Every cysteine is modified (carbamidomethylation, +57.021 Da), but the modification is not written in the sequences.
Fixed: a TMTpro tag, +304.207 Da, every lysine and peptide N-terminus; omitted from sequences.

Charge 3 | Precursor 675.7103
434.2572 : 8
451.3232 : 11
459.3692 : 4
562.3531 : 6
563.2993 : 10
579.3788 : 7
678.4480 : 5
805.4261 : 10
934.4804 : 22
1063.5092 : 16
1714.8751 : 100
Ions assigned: 451.32 -> y1 +K, 579.38 -> y2 +Q, 678.45 -> y3 +V, 434.26 -> b1 +E, 563.30 -> b2 +E, 805.43 -> b4 +LE, 1063.51 -> b6 +EE, 562.35 -> y2-NH3
Peptide matches:
* EELEEEQRVQK, 0.99
Mods: only the fixed ones | Formula: C74[13C]14H147N19[15N]4O30 | Matched intensity: 37% | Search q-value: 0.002 | Protein match: Matrix-remodeling-associated protein 7 (MXRA7, P84157) | Organism: Homo sapiens | Precursor neutral mass: 2024.109 Da | Stretches of unproven order: L3-E4, Q7-R8

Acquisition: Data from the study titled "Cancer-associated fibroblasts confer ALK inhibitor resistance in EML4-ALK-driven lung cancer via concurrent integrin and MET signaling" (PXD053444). The sample was taken from Homo sapiens. Sample conditions: run type: fraction series; extract: whole proteome (no phospho-enrichment); tmt channels: vehicle (DMSO) or ALK inhibitor (AL1), monoculture or coculture with fibroblasts, 4 replicates each; fraction: 03. The sample was digested using trypsin. What were the spectra measured on? Q Exactive.